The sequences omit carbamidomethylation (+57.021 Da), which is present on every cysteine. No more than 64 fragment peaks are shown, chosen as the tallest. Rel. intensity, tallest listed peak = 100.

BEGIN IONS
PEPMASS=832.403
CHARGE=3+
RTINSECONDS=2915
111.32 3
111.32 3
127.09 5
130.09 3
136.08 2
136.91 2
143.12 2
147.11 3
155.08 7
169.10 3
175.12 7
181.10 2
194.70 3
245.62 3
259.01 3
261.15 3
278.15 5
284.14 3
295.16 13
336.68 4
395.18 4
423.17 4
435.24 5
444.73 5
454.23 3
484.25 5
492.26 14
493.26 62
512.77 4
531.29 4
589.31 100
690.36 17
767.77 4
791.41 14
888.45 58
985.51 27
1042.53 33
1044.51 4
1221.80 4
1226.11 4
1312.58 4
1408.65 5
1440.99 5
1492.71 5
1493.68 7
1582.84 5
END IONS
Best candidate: [Carbamyl]-AAQAPCPRERCLGPPTTPGPYR (highly likely, 90%)
Mods: carbamylation on the N-terminus
Intensity explained: 82%
Protein: DNA-3-methyladenine glycosylase (MPG, P29372)
Residues: 51-72
Species: Homo sapiens
Measured neutral mass: 2494.187 Da
Residues the ladder does not order: A1-L12, P20-Y21
Matched peaks: y1 = 175.12 | y3 = 435.24 | y4 = 492.26 | y5 = 589.31 | y5^2 = 295.16 | y6 = 690.36 | y7 = 791.41 | y8 = 888.45 | y8^2 = 444.73 | y9 = 985.51 | y9^2 = 493.26 | y10 = 1042.53 | y6-18^2 = 336.68 | y9-18^2 = 484.25 | y10-18^2 = 512.77 | b13-17 = 1493.68 | internal-GP-28 = 127.09 | internal-GP = 155.08 | internal-AP = 169.10 | internal-PTTPG = 454.23 | immonium Y = 136.08

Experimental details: Taxonomy: Homo sapiens. Fragmentation mode: HCD.